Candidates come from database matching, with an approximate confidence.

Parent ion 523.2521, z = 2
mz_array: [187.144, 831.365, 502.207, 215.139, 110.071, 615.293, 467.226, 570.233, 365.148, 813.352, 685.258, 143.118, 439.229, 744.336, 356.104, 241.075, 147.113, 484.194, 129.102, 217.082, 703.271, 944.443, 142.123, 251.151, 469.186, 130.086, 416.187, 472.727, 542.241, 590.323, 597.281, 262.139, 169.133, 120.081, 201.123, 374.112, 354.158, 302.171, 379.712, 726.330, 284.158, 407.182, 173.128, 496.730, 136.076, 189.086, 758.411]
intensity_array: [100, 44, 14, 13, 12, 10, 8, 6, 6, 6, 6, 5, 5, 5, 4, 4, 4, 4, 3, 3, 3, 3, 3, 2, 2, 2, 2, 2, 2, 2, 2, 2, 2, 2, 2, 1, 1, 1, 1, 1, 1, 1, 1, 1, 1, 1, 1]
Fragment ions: 215.139 y2, 302.171 y3, 758.411 y7, 944.443 y9, 217.082 b2, 615.293 b6, 744.336 b7, 831.365 b8, 284.158 y3-H2O, 597.281 b6-H2O, 726.330 b7-H2O, 813.352 b8-H2O, 189.086 a2
Leading candidate: TDAVLDESPV
Assignment confidence: probable, 90%
Mods: none
Molecular formula: C44H72N10O19
Precursor mass error: -7.5 ppm
Backbone bonds with an ion: 6 of 9
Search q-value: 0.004
Residues the ladder does not order: V4-D6, P9-V10

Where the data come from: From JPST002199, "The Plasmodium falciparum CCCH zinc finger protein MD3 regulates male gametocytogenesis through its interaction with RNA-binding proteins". Recorded for this sample: organism: Plasmodium falciparum. Digested with trypsin. The peptide ions were fragmented by HCD.